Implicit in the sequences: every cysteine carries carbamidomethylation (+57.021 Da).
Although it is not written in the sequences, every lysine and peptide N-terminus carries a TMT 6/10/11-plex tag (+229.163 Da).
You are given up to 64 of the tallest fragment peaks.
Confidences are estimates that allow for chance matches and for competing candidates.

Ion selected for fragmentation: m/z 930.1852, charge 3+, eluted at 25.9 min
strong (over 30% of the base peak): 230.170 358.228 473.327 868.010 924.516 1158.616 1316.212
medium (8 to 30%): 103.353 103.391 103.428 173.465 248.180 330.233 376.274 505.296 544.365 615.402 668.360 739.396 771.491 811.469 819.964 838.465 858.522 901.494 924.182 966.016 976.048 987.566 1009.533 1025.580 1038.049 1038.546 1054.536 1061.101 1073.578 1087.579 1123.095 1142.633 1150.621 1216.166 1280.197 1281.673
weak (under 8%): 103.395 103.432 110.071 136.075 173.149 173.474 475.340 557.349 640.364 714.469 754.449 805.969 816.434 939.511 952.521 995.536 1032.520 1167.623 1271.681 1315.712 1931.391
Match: QFYAVTDLNKYESGVAAPK, secure
Error: -2.8 ppm; Source protein: Nucleoporin POM33 (POM33, G0S6T0); Residues: 266-284; Taxon: Chaetomium thermophilum; Neutral mass: 2787.534 Da; Stretches of unproven order: none
Fragment ions:
473.33: y2
230.17: whole tag
868.01: y12(2+)
924.52: prec-NH3(3+)
358.23: b1
1158.62: b17(2+)
1123.10: b16(2+)
1054.54: b7
966.02: b12(2+)
615.40: y4
668.36: b3
739.40: b4
1087.58: b15(2+)
544.37: y3
505.30: b2
819.96: b10(2+)
858.52: y7
1216.17: y18(2+)
1038.55: b14(2+) 13C
1061.10: y16(2+)
376.27: y1
838.47: b5
1142.63: y17(2+)
976.05: y14(2+)
987.57: y8
924.18: prec-H2O(3+)
1150.62: y9
901.49: b11(2+)
330.23: a1
1025.58: y15(2+)
1038.05: b14(2+)
811.47: y11(2+)
771.49: y6
1009.53: b13(2+)
1281.67: b9
754.45: y10(2+)
714.47: y5
939.51: b6
136.08: imm. Y
1167.62: b8
640.36: a3

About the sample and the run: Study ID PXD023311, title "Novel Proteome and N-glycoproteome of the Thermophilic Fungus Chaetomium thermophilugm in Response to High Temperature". Sample source (organism): Thermochaetoides thermophila. Sample conditions: strain: CGMCC 3.17990; material: mycelium; medium: CCM medium; time: 3 days growth; temperature: 30, 50 and 55 °C mixed in one TMT set; fraction: 12. Digestion was done with trypsin. Fragment spectra were generated by HCD and measured on Q Exactive Plus.